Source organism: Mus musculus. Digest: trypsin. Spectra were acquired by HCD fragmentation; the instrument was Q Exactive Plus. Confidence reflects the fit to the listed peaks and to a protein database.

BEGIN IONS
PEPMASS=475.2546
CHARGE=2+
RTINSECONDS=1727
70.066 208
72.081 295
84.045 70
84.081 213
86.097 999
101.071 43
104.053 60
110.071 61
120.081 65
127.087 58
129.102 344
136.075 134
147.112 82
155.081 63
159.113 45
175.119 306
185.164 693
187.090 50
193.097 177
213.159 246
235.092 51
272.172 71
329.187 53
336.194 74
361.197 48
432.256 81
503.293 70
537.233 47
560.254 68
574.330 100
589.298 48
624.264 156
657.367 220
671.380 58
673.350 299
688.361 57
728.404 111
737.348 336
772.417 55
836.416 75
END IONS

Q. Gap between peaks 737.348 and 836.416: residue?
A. They sit 99.068 apart, and that matches valine (V) (residue mass 99.068).

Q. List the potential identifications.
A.
#1 IVLSNM(+15.99)EK, probability 99%

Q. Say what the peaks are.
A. 72.08 imm. V; 84.05 imm. E-H2O; 84.08 imm. K-NH3; 86.10 imm. L/I; 104.05 imm. M; 129.10 y1-H2O; 147.11 y1; 185.16 a2; 213.16 b2; 537.23 y4; 624.26 y5; 673.35 y6-CH4SO; 737.35 y6; 772.42 y7-CH4SO; 836.42 y7

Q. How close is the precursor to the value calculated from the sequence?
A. By calculation the m/z is 475.2548, which means an error of -0.4 ppm.

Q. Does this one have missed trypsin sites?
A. No missed sites.

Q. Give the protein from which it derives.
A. Inositol monophosphatase 1 (Impa1, O55023), residues 174 to 181.

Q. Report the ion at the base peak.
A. That's imm. L/I at m/z 86.097, in other words the immonium ion of leucine or isoleucine.